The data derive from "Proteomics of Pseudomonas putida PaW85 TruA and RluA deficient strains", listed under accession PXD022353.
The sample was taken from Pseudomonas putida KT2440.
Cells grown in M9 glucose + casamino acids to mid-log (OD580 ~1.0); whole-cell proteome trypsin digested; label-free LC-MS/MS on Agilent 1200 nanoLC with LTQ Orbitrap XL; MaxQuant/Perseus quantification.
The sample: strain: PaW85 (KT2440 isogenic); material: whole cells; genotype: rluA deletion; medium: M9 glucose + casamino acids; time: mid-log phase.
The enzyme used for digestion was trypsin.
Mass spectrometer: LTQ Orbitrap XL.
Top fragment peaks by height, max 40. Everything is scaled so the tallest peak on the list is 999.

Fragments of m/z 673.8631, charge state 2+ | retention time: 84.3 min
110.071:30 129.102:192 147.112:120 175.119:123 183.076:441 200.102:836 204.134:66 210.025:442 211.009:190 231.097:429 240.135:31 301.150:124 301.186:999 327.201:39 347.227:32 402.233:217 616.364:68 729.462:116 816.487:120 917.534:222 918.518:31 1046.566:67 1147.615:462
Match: AQTETSITLTPGK, very strong, 99%
Theoretical neutral mass: 1345.7089 Da
Intensity explained: 81%
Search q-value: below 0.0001
Protein's organism: Pseudomonas putida
Observed mass: 1345.712 Da
Stretches of unproven order: A1-Q2, S6-I7, T8-L9
Fragment annotation: 129.10: y1-H2O, 147.11: y1, 183.08: b2-NH3, 200.10: b2, 204.13: y2, 231.10: internal-TE, 301.15: b3, 301.19: y3, 402.23: y4, 616.36: y6, 816.49: y8, 917.53: y9, 1046.57: y10, 1147.62: y11